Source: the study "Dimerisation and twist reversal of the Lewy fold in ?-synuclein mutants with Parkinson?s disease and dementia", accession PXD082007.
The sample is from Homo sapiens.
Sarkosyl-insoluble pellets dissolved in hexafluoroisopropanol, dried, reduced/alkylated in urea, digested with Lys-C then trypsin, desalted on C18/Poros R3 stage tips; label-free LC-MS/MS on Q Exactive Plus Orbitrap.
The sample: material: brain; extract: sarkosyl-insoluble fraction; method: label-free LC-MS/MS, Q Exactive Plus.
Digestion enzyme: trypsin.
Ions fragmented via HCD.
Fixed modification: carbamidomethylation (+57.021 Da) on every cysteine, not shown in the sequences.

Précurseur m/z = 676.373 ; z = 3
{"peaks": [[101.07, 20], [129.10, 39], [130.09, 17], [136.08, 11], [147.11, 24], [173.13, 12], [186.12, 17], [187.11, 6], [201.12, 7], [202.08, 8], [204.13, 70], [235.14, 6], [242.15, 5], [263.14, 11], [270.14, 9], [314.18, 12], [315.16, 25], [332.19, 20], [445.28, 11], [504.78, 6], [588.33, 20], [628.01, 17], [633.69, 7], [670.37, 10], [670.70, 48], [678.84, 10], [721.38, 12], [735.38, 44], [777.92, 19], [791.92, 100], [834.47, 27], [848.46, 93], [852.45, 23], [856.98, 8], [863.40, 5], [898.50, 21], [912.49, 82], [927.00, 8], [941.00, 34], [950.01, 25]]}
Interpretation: GAPERILDRCSTILLQGK
Reliability: 0.90
Modifications: only the fixed ones | Monoisotopic mass: 2026.0993 Da | From protein: Sodium/potassium-transporting ATPase subunit alpha-3 (ATP1A3, P13637) | Location: 499-516 | Species: Homo sapiens | Neutral mass: 2026.097 Da | Stretches of unproven order: G1-A2, P3-D8, C10-T12
Fragment ions: b14²⁺ at 791.92, b15²⁺ at 848.46, b16²⁺ at 912.49, y2 at 204.13, parent-NH3³⁺ at 670.70, b13²⁺ at 735.38, y1-H2O at 129.10, b17²⁺ at 941.00, y3-NH3 at 315.16, y1 at 147.11, b8 at 852.45, a2 at 101.07, y3 at 332.19, y10²⁺ at 588.33, y2-H2O at 186.12, y1-NH3 at 130.09, y3-H2O at 314.18, y4 at 445.28, parent-H2O³⁺ at 670.37, b12²⁺ at 678.84, y16³⁺ at 633.69, b9²⁺ at 504.78, y2-NH3 at 187.11, internal LQ at 242.15